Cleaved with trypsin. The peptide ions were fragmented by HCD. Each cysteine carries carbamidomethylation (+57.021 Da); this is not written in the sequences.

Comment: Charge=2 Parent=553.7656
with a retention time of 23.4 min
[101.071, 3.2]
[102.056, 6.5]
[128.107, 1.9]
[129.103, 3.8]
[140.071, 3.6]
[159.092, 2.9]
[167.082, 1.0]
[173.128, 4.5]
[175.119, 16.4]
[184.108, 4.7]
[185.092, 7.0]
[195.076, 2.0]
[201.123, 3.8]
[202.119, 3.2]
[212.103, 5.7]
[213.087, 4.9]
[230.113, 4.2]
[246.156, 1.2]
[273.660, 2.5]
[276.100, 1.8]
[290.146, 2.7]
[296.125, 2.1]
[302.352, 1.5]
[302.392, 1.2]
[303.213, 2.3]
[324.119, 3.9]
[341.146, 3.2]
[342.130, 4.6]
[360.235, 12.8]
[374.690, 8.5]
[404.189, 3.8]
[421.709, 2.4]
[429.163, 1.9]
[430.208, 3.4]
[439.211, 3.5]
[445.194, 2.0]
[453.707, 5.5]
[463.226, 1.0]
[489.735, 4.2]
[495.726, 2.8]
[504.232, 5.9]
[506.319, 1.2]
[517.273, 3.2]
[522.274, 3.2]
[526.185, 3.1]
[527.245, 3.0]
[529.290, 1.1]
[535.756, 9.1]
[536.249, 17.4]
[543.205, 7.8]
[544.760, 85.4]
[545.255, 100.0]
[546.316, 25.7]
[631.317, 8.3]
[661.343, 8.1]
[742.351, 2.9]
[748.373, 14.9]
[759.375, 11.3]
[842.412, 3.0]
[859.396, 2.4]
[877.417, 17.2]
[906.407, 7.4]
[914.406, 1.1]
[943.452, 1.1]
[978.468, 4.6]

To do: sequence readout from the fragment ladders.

For the precursor at m/z 553.7656 in charge state 2+, the neutral mass is 1105.517 Da.

y ions in order from the C-terminus, measured from water plus a proton (19.018):
y1 175.119: +156.101 = R
y2 303.213: +128.094 = K
y3 360.235: +57.022 = G
y4 546.316: +186.081 = W
y5 661.343: +115.027 = D
y6 748.373: +87.030 = S
y7 877.417: +129.044 = E
y8 978.468: +101.051 = T
Going from the last y ion to the whole peptide (MH+): 128.06 = Q

Matched to QTESDWGKR, 1105.515 Da calc.

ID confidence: firm
Annotation: y1 (175.119), y2 (303.213), y3 (360.235), y4 (546.316), y4++ (273.660), y5 (661.343), y6 (748.373), y6++ (374.690), y7 (877.417), y7++ (439.211), y8 (978.468), y8++ (489.735), b2 (230.113), y4-NH3 (529.290), y7-H2O++ (430.208), b2-H2O (212.103), b2-NH3 (213.087), b3-H2O (341.146), b3-NH3 (342.130), b4-NH3 (429.163), b5-H2O (543.205), b8-H2O (914.406), a1 (101.071), a2 (202.119), parent-H2O++ (544.760), parent-NH3++ (545.255), imm E (102.056), imm W (159.092)